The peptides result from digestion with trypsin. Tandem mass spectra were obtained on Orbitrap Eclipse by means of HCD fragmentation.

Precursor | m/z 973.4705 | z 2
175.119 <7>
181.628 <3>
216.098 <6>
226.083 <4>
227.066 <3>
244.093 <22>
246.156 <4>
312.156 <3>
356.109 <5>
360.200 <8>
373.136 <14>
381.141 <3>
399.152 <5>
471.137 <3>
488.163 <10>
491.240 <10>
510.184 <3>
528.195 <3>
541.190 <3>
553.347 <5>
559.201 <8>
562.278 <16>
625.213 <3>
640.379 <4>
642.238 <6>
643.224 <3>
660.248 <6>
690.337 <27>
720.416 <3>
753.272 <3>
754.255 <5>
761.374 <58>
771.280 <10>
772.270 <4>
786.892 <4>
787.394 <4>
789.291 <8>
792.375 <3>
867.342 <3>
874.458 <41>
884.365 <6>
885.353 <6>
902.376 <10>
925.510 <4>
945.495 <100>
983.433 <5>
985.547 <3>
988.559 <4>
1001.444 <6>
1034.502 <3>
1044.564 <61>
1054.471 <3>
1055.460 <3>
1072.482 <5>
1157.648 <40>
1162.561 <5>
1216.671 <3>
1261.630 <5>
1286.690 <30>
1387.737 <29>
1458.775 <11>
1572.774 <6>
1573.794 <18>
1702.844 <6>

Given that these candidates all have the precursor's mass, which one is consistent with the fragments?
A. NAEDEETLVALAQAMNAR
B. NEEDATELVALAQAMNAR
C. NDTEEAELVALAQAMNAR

Choose B, NEEDATELVALAQAMNAR. b and y ions matched in the spectrum: 17 for A, 25 for B and 17 for C.

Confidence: 0.99
Annotation: y9 at 945.495, y10 at 1044.564, y7 at 761.374, y8 at 874.458, y11 at 1157.648, y12 at 1286.690, y13 at 1387.737, y6 at 690.337, b2 at 244.093, y15 at 1573.794, y5 at 562.278, b3 at 373.136, y14 at 1458.775, y4 at 491.240, b7-H2O at 771.280, b4 at 488.163, b8 at 902.376, b7 at 789.291, y3 at 360.200, b5 at 559.201, y1 at 175.119, b8-NH3 at 885.353, y16 at 1702.844, b6-H2O at 642.238, b9 at 1001.444, a2 at 216.098, b8-H2O at 884.365, b6 at 660.248, b10 at 1072.482, b3-NH3 at 356.109, b9-H2O at 983.433, b7-NH3 at 772.270, b2-H2O at 226.083, y2 at 246.156, b10-NH3 at 1055.460, b5-H2O at 541.190, b6-NH3 at 643.224, b2-NH3 at 227.066, b4-NH3 at 471.137, b10-H2O at 1054.471
Probably co-isolated: DQEPDVVQELLQDSSDK (2+), giving y7 at 792.375, y9 at 1034.502, y10 at 1162.561, y11 at 1261.630, y14 at 1572.774